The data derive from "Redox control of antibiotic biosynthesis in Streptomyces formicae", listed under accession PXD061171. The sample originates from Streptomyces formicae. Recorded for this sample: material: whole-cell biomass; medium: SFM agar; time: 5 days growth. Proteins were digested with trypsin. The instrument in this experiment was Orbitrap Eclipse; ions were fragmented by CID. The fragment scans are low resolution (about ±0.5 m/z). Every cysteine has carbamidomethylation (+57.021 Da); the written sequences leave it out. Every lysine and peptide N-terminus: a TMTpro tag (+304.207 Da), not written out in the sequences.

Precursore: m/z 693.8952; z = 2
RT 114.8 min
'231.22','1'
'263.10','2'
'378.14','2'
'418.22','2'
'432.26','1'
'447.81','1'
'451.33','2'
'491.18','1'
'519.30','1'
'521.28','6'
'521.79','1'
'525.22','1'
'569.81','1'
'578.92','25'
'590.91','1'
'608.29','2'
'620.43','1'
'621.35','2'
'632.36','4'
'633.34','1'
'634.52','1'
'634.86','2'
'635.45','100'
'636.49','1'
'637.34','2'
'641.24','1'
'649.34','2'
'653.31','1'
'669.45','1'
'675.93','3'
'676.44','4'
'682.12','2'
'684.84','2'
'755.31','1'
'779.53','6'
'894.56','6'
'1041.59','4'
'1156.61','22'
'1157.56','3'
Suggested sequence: LTLFDFDLV
Match confidence: very high
Could also be: none
Elemental formula: C61[13C]7H104N10[15N]2O18
Monoisotopic mass: 1385.7767 Da
Mass error: -0.6 ppm
Share of listed intensity explained: 34%
Cleavages seen: 5 of 8
From protein: 2',3'-cyclic-nucleotide 2'-phosphodiesterase (KY5_1974, A0A291Q5V7)
Taxon: Streptomyces formicae
Observed mass: 1385.776 Da
Specificity: one end was not made by the enzyme
Residues whose order the peaks leave open: L1-L3, L8-V9
Matched peaks: {"b_7^2+": 578.92, "y_5": 608.29, "b_3": 632.36, "b_3 isotope": 633.34, "prec-H2O^2+": 684.84, "b_4": 779.53, "b_5": 894.56, "b_6": 1041.59, "b_7": 1156.61, "b_7 isotope": 1157.56}